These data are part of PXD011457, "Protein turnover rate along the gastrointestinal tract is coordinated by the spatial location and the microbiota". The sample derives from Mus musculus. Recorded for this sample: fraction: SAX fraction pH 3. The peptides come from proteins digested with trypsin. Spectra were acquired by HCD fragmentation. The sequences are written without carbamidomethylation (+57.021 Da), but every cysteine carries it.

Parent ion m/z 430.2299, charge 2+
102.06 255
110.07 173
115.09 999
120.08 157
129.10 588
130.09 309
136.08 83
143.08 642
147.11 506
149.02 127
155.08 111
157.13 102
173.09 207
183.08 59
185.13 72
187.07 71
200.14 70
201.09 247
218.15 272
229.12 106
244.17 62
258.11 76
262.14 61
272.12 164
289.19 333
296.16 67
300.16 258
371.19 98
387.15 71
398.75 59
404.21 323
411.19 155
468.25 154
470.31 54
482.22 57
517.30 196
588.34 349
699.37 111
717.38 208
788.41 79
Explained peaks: 147.11 y1, 218.15 y2, 289.19 y3, 404.21 y4, 517.30 y5, 588.34 y6, 717.38 y7, 788.41 y8, 143.08 b2, 272.12 b3, 129.10 y1-H2O, 130.09 y1-NH3, 200.14 y2-H2O, 699.37 y7-H2O, 115.09 a2, 157.13 internal-AL-CO, 173.09 internal-AE-CO, 183.08 internal-AE-H2O, 185.13 internal-AL, 187.07 internal-DA, 201.09 internal-AE, 229.12 internal-LD, 258.11 internal-DAA, 300.16 internal-ALD, 371.19 internal-ALDA, 102.06 imm E
Potential peptides:
#1 AAEALDAAK - 99%
PTMs: none; Matched intensity: 83%; Bonds covered: 8 of 8; Precursor neutral mass: 858.445 Da; Order taken from the database: none